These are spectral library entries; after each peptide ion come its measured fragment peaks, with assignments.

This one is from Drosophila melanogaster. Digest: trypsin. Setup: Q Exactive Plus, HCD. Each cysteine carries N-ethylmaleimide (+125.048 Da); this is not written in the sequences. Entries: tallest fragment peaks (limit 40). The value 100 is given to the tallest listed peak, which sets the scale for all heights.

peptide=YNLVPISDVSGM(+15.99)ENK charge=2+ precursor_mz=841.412
125.394 1
132.500 1
132.505 5
132.617 3
136.076 8 immonium Y
183.149 2 int. PI-CO
185.165 2
211.144 2 int. PI
224.033 1
228.135 2 int. NL
233.092 2
261.087 2 b(2)-NH3
278.114 65 b(2)
327.203 5 int. NLV
355.198 2
363.203 4 a(3)
373.188 2 b(3)-H2O
377.182 1
391.198 80 b(3)
445.245 4
462.271 11 a(4)
473.240 1 b(4)-NH3
490.266 13 b(4)
594.255 2 y(5)
596.780 13 y(11)²⁺
646.314 3 y(12)²⁺
681.287 3 y(6)
780.356 4 y(7)
884.486 2
895.382 2 y(8)
932.404 1
982.414 7 y(9)
998.528 2
1095.499 2 y(10)
1128.554 23 b(11)-NH3
1174.538 2 y(11)-H2O
1175.534 3 y(11)-NH3
1192.552 100 y(11)
1291.623 6 y(12)
1404.705 2 y(13)
Reliability: confident

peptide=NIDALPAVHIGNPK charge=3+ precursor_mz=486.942
110.072 12 immonium H
120.081 24
129.103 13 y(1)-H2O
130.065 5
136.076 7
141.102 12 int. PA-CO
147.113 7 y(1)
155.082 5
155.118 15
157.134 6 int. AL-CO
159.077 8 int. DA-CO
159.092 9
169.097 10 int. PA
183.113 17
185.128 6 int. AL
187.071 21 int. DA
200.140 100 a(2)
201.069 9
201.124 6
228.135 17 b(2)
233.165 9
244.166 9 y(2)
268.166 5 int. PAV
300.156 8 int. IDA
310.140 5
333.190 7 y(6)²⁺
382.725 5 y(7)²⁺
415.230 10 y(4)
466.770 99 y(9)²⁺
475.590 6
523.312 9 y(10)²⁺
528.314 9 y(5)
616.344 11 y(12)²⁺
665.373 16 y(6)
689.376 9
712.399 8
764.442 8 y(7)
776.417 7
835.479 6 y(8)
932.532 55 y(9)
Reliability: confident

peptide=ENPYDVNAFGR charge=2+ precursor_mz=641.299
90.095 5
102.055 11 a(1)
110.072 4
120.081 7 immonium F
129.102 8
136.076 5 immonium Y
137.117 11
147.113 5
175.119 6 y(1)
187.144 7
199.071 10
209.056 6
215.139 6
216.098 10 a(2)
226.082 27 b(2)-H2O
227.067 5 b(2)-NH3
232.141 10 y(2)
233.129 25 int. PY-CO
244.093 26 b(2)
244.166 11
261.124 12 int. PY
288.203 6
323.135 6 b(3)-H2O
376.150 28 int. PYD
379.209 11 y(3)
450.246 11 y(4)
519.754 100 y(9)²⁺
564.289 32 y(5)
584.200 6
601.226 6 b(5)-H2O
615.955 4
663.358 26 y(6)
727.495 7
778.384 48 y(7)
788.384 4
788.890 7
801.386 9
941.448 24 y(8)
989.500 5
1038.500 50 y(9)
Reliability: confident